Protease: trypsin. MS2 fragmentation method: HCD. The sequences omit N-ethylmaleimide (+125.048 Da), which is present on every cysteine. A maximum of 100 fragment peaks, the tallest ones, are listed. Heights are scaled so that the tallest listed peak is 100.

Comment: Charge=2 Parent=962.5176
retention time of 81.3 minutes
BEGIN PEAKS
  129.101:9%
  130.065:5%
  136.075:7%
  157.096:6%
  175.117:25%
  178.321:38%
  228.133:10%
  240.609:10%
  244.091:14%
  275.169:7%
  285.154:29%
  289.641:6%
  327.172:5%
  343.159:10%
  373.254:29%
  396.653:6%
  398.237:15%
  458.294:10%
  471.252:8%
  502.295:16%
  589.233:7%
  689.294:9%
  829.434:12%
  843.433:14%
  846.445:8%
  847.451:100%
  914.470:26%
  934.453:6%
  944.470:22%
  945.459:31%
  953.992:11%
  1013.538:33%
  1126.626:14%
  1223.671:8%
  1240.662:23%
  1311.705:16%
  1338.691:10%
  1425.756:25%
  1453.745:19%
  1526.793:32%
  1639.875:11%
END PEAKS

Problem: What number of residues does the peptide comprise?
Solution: 18 residues in total.

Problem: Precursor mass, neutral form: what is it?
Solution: Evaluating 2 × (m/z − 1.00728) gives 1923.021 Da.

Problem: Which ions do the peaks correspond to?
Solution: 275.169 -> y2 +QK; 502.295 -> y5 +GAV; 843.433 -> y7 +CI; 914.470 -> y8 +A; 1013.538 -> y9 +V; 1126.626 -> y10 +I; 1240.662 -> y11 +N; 1311.705 -> y12 +A; 1526.793 -> y14 +TN; 1639.875 -> y15 +I; 157.096 -> b2 +GV; 285.154 -> b3 +Q; 398.237 -> b4 +I; 129.101 -> a2; 953.992 -> precursor-NH3^2+; 228.133 -> int VQ

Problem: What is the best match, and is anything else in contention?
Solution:
#1 GVQITNANIVACIGAVQK: 0.99

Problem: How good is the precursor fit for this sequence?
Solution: That is an error of -2.1 ppm, since the calculated m/z is 962.5197.

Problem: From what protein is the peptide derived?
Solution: RHTO0S03e00496g1_1 (RHTO0S_03e00496g, A0A061AL49, Rhodotorula toruloides), residues 267 to 284 (other genes whose proteins hold it: 3).